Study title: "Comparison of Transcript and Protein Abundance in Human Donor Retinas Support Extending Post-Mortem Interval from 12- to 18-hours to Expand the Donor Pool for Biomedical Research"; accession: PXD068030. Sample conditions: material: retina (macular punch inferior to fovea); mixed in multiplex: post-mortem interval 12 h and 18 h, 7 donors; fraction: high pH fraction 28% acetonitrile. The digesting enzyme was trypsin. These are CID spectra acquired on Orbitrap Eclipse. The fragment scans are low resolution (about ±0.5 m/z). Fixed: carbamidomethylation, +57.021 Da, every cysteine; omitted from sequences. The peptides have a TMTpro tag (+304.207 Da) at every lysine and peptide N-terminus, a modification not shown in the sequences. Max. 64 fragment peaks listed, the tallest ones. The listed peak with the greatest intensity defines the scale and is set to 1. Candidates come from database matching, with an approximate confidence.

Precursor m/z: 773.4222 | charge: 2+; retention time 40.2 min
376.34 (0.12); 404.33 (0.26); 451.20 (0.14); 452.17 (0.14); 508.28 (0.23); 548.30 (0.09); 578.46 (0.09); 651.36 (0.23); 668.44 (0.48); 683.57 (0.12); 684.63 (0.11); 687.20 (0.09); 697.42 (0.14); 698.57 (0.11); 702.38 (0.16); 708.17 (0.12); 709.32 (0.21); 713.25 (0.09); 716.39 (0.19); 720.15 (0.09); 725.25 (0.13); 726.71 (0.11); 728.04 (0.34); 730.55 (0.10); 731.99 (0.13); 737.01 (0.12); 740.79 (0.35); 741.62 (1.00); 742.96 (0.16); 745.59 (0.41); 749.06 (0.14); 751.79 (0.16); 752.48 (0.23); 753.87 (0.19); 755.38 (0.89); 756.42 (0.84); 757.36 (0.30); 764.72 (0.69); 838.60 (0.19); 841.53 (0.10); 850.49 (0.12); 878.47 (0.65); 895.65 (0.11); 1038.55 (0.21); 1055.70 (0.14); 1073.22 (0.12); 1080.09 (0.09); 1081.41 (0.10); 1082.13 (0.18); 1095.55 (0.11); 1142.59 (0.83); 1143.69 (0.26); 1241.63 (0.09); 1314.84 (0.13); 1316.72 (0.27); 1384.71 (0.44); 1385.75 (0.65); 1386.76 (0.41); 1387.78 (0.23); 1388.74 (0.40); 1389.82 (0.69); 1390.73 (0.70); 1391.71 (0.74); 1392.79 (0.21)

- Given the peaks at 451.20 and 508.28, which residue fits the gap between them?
  A residue mass of 57.02, that of glycine (G), matches the observed gap of 57.08.

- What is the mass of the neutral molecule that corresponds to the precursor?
  Applying (m/z − 1.00728) × 2 yields 1544.830 Da.

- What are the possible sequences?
  VSCNICGK, probability 99%

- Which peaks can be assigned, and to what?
  * 376.34 = a1
* 404.33 = b1
* 451.20 = y1
* 508.28 = y2
* 651.36 = b3
* 668.44 = y3
* 764.72 = precursor-H2O 2+
* 850.49 = a5
* 878.47 = b5
* 895.65 = y5
* 1038.55 = b6
* 1095.55 = b7
* 1142.59 = y7
* 1143.69 = y7 isotope

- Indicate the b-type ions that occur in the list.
  b1, b3, b5, b6 and b7.

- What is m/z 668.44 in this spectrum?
  For m/z 668.44, the assignment is y3: the last 3 residues (CGK), charge 1+.